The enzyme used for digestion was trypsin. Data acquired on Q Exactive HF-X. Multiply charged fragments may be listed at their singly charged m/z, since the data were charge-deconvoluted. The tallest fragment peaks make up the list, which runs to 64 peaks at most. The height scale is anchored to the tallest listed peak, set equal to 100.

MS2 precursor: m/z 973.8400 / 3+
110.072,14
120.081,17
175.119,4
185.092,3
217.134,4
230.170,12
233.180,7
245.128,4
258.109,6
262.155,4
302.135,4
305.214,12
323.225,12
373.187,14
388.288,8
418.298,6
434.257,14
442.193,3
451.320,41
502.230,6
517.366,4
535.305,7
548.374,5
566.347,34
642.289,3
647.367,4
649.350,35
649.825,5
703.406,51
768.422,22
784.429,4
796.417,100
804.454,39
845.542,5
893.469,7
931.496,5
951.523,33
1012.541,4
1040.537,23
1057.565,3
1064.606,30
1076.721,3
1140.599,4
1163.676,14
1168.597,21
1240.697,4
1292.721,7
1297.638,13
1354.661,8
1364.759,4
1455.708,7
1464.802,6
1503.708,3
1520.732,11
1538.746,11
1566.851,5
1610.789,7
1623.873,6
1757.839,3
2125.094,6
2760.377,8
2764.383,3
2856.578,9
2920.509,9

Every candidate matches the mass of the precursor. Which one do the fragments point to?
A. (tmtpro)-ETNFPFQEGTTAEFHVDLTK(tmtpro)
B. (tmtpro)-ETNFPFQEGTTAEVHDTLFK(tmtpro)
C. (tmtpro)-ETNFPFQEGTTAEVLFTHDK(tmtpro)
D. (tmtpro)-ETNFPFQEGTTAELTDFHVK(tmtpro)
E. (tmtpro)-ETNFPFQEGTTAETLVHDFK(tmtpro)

C, peptide (tmtpro)-ETNFPFQEGTTAEVLFTHDK(tmtpro).

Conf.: 99%
Explained peaks: 110.072 H immonium, 120.081 F immonium, 217.134 internal FP-CO, 245.128 internal FP, 258.109 internal QE, 302.135 internal TAE, 305.214 cleaved tag, 373.187 internal PFQ, 434.257 b1, 451.320 y1, 502.230 internal PFQE, 535.305 b2, 566.347 y2, 649.350 b3, 703.406 y3, 768.422 a4, 796.417 b4, 804.454 y4, 893.469 b5, 951.523 y5, 1012.541 a6, 1040.537 b6, 1064.606 y6, 1140.599 a7, 1163.676 y7, 1168.597 b7, 1292.721 y8, 1297.638 b8, 1354.661 b9, 1455.708 b10, 1464.802 y10, 1538.746 b11-H2O